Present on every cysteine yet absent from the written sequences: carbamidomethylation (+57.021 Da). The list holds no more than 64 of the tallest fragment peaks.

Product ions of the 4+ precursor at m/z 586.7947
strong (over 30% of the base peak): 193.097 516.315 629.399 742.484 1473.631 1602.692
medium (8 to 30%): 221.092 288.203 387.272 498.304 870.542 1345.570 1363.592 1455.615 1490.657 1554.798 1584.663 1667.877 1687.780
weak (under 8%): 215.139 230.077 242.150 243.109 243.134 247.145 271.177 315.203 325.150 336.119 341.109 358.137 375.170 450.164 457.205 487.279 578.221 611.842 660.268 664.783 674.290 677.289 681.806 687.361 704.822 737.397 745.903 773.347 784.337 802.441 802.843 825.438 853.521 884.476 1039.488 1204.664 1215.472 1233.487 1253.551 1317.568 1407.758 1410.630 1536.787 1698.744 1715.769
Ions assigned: no assignments
Call: no peptide assigned
Observed mass: 2343.150 Da

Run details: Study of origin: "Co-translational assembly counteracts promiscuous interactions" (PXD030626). The specimen is from Saccharomyces cerevisiae. Sample conditions: material: affinity pull-down eluate. Proteolysis was carried out with trypsin. Mass spectrometer: Orbitrap Fusion Lumos. Where isotope peaks gave a fragment's charge, it was converted to its singly charged m/z.